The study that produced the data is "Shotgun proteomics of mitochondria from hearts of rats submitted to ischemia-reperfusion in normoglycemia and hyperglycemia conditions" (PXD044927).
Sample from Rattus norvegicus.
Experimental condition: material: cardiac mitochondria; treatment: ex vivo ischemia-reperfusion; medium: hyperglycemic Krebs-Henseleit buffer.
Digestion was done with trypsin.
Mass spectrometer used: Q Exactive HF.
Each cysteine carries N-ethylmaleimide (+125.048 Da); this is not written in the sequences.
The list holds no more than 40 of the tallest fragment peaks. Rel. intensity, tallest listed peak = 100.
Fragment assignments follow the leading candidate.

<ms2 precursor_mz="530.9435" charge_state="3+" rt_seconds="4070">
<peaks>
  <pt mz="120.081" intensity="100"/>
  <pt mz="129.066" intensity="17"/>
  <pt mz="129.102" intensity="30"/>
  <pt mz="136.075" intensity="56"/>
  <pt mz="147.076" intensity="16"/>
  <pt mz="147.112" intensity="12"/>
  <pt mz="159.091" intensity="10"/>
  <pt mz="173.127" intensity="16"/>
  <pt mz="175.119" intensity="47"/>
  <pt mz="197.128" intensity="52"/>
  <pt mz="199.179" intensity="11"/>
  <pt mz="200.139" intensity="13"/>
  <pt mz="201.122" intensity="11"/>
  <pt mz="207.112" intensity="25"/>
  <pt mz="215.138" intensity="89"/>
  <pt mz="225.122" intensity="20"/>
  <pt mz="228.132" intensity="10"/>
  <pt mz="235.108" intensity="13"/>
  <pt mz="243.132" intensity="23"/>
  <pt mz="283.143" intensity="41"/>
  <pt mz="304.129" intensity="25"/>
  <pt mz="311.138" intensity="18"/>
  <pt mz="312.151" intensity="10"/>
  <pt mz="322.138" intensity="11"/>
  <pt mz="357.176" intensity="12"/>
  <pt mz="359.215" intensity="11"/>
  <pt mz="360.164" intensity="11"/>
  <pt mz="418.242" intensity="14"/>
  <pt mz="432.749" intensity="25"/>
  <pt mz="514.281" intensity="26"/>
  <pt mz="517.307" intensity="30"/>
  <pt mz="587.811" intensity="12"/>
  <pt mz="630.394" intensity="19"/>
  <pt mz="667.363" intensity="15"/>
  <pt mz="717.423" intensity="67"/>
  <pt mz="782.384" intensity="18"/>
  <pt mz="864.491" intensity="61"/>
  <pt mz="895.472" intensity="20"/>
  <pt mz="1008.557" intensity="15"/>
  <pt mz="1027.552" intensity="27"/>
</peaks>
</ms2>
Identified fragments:
175.119: y1 +R
418.242: y3 +KD
517.307: y4 +V
630.394: y5 +I
717.423: y6 +S
359.215: y6^2
864.491: y7 +F
432.749: y7^2
1027.552: y8 +Y
514.281: y8^2
587.811: y9^2 +F
243.132: b2 +EL
225.122: b2-H2O
312.151: b3-H2O
215.138: a2
173.127: internal LS-CO
201.122: internal LS
207.112: internal SF-CO
235.108: internal SF
283.143: internal FY-CO
304.129: internal SSF-H2O
311.138: internal FY
322.138: internal SSF
120.081: immonium F
136.075: immonium Y
Candidates:
#1 ELSSFYFSIVKDR | 99%
Theoretical neutral mass: 1589.8090 Da
Precursor error: -0.2 ppm
Intensity explained: 75%
Backbone bonds with an ion: 9 of 12
Protein: Isoleucine--tRNA ligase, mitochondrial (Iars2, A0A0G2K261)
Measured neutral mass: 1589.809 Da
Order not shown by the fragments: E1-L2, K11-D12
Probably mixed in: LENLLLLDLQHNR, charge 3, m/z 530.97; its peaks: b3 357.176, y5 667.363, y6 782.384, y7 895.472, y8 1008.557